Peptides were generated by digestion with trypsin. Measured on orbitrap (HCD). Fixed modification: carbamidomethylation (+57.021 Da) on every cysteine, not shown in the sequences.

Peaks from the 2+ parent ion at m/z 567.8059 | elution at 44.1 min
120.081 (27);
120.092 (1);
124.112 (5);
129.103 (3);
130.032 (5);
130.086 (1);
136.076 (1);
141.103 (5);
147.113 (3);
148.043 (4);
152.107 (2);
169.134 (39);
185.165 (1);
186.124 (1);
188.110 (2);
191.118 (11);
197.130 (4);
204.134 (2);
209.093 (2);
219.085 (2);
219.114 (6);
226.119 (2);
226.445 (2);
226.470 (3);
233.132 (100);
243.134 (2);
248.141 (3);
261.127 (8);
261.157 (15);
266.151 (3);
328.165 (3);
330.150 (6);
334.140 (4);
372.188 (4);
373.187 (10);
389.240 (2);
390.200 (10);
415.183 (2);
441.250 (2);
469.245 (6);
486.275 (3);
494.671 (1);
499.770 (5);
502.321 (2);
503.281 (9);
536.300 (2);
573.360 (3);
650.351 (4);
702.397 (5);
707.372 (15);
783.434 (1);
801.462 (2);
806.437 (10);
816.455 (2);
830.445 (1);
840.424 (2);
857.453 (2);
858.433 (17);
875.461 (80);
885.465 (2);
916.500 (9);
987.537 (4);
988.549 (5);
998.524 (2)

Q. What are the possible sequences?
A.
  FADVEALLEK	confident

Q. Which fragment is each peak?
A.
F immonium	120.081
y1-H2O+	129.103
y1-NH3+	130.086
y1+	147.113
a2+	191.118
b2+	219.114
b3+	334.140
y3+	389.240
y4+	502.321
y5+	573.360
y6+	702.397
y8+	916.500
y9+	987.537
y9+ isotope	988.549

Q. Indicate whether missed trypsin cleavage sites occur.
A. No missed cleavages.